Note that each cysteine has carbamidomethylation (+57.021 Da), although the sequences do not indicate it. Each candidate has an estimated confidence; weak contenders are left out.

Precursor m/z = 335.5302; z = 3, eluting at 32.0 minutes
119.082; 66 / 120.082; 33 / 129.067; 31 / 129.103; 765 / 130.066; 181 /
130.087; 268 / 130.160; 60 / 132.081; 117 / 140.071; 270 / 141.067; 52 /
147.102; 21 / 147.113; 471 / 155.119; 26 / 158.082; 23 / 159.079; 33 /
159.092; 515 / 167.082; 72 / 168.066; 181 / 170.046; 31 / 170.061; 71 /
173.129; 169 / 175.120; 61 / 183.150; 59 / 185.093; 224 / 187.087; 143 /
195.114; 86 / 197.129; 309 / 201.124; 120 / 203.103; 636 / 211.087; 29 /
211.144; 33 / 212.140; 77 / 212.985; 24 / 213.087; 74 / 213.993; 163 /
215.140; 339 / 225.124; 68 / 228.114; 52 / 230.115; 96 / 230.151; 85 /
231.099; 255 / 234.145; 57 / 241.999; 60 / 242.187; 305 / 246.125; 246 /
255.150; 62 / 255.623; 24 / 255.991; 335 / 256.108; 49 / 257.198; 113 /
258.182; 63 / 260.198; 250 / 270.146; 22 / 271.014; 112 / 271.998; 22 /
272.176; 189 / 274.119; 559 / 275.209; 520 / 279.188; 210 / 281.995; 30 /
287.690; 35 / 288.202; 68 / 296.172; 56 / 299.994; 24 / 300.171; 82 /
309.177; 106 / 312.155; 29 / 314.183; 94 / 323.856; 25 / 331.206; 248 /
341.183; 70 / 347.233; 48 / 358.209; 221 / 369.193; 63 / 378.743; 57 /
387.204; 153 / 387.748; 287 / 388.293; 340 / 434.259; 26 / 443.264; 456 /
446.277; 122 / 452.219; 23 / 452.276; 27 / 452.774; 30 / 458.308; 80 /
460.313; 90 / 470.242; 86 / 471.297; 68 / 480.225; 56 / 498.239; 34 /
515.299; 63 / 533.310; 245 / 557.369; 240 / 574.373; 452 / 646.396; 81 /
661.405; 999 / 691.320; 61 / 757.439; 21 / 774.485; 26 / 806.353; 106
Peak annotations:
ion	m/z
y1 +K	147.113
y2 +K	275.209
y3 +L	388.293
y4 +W	574.373
y4 2+	287.690
y5 +S	661.405
y5 2+	331.206
y6 +L	774.485
y6 2+	387.748
b2 +TQ(deam)	231.099
y1-H2O	129.103
y1-NH3	130.087
y2-H2O	257.198
y2-NH3	258.182
y6-H2O 2+	378.743
y7-H2O 2+	443.264
b2-H2O	213.087
a2	203.103
internal-LSW-H2O	369.193
internal-LSW	387.204
internal-SWLK	515.299
W immonium	159.092
Peptide: TQ(deam)LSWLKK [99%]
Mods: deamidation on Q2 | Formula: C47H77N11O13 | Intensity explained: 46% | Cleavages seen: 6 of 7 | From protein: Tartrate-resistant acid phosphatase type 5 (ACP5, P13686) | Measured neutral mass: 1003.569 Da | Order not shown by the fragments: T1-Q2

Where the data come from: The sample comes from Homo sapiens. Protein digestion was performed with trypsin. Fragment ions were generated by HCD.